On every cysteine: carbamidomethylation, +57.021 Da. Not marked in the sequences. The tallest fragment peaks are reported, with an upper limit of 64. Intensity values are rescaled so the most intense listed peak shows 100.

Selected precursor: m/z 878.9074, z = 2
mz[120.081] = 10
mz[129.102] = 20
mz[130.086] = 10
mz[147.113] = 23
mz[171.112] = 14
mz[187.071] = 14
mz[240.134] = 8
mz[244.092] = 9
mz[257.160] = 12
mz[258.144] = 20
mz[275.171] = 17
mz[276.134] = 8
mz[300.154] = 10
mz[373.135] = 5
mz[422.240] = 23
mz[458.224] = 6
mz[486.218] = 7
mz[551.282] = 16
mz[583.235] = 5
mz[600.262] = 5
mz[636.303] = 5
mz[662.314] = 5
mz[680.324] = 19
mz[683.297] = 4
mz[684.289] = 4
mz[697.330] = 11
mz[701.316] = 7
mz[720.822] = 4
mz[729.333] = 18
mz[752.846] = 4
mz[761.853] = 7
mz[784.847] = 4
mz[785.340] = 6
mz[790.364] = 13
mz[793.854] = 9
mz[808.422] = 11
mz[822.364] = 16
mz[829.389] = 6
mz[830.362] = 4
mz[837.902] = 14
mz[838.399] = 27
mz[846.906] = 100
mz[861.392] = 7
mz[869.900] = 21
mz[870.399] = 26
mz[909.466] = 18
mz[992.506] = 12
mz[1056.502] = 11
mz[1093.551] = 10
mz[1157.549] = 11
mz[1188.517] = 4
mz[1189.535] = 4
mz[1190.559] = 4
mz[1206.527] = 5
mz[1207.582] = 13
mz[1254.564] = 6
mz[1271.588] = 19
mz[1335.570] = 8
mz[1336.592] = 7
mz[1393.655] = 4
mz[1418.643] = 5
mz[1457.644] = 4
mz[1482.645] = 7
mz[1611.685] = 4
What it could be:
1. LGEGENTM(ox)TKEEFQK [almost certain]
Modifications: oxidation on M8
Chemical formula: C73H117N19O29S
Error: +1.0 ppm
Intensity explained: 87%
Bond coverage: 13 of 14
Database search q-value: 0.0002
Protein: Sorting nexin (Snx6, A0A2B4RPA5)
Location: 107-121
Neutral mass: 1755.800 Da
Fragment annotation: 147.113 y1 | 275.171 y2 | 422.240 y3 | 551.282 y4 | 680.324 y5 | 808.422 y6 | 909.466 y7 | 1056.502 y8 | 1157.549 y9 | 1271.588 y10 | 636.303 y10++ | 1457.644 y12 | 729.333 y12++ | 793.854 y13++ | 822.364 y14++ | 171.112 b2 | 300.154 b3 | 486.218 b5 | 600.262 b6 | 701.316 b7 | 1206.527 b11 | 1335.570 b12 | 1482.645 b13 | 129.102 y1-H2O | 130.086 y1-NH3 | 257.160 y2-H2O | 258.144 y2-NH3 | 662.314 y5-H2O | 992.506 y8-CH4SO | 1093.551 y9-CH4SO | 1254.564 y10-NH3 | 1393.655 y12-CH4SO | 697.330 y12-CH4SO++ | 720.822 y12-NH3++ | 761.853 y13-CH4SO++ | 784.847 y13-H2O++ | 785.340 y13-NH3++ | 790.364 y14-CH4SO++ | 583.235 b6-NH3 | 683.297 b7-H2O | 684.289 b7-NH3 | 1188.517 b11-H2O | 1418.643 b13-CH4SO | 458.224 a5 | 846.906 parent-CH4SO++ | 869.900 parent-H2O++ | 870.399 parent-NH3++ | 187.071 internal GE | 244.092 internal EN | 276.134 internal FQ | 373.135 internal GEGE | 120.081 imm F

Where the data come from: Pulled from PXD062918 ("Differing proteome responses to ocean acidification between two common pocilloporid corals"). The sample material stems from Stylophora pistillata. The study asks how two pocilloporid corals, Stylophora pistillata and Pocillopora damicornis, adjust their proteomes to ocean acidification. Colonies were kept for about two months in seawater at control (~480 ppm), moderate (~940 ppm) or high (~2800 ppm) pCO2, and whole-body tissue was analysed by label-free quantitative proteomics with three or more replicates per species and treatment. Sample conditions: material: whole body tissue; treatment: seawater pCO2 ~940 ppm; time: 62 days; medium: seawater at 28 C; method: Q Exactive HF, label-free. Proteins were subjected to digestion with trypsin. Which fragmentation method? HCD.